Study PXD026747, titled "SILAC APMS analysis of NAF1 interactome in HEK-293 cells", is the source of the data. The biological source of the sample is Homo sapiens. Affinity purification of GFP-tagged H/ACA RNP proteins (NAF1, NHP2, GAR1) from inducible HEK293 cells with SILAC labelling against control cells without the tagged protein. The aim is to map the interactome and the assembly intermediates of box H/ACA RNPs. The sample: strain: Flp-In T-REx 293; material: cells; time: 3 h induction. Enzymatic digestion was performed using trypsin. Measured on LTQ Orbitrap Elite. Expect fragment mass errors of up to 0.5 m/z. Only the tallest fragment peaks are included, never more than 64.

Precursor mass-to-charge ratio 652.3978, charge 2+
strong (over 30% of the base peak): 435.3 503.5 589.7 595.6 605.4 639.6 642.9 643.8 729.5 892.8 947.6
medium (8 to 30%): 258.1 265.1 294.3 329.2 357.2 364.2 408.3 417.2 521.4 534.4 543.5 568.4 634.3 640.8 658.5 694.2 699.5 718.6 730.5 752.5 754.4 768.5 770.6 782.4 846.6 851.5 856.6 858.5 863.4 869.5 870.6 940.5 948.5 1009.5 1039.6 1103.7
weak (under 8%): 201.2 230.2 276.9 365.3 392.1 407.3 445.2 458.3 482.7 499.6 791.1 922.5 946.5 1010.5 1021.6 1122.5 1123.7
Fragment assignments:
- 201.2: b2
- 230.2: a3
- 258.1: b3
- 265.1: y2
- 329.2: a4
- 357.2: b4
- 364.2: y3
- 435.3: y4
- 458.3: b5
- 534.4: y5
- 568.4: b6-18
- 605.4: y6
- 699.5: b7
- 718.6: y7
- 752.5: b8-18
- 770.6: b8
- 846.6: y8
- 851.5: b9-18
- 869.5: b9
- 870.6: b9+i
- 922.5: b10-18
- 940.5: b10
- 947.6: y9
- 948.5: y9+i
- 1021.6: b11-18
- 1039.6: b11
- 1103.7: y11
Candidates:
1. SLGVTQLAVAVNK(+4), probability 99%
Elemental formula: C57H98[2H]4N16O18
Error: +0.1 ppm
Share of listed intensity explained: 41%
Bonds covered: 10 of 12
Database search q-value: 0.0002
Organism: Homo sapiens
Precursor neutral mass: 1302.781 Da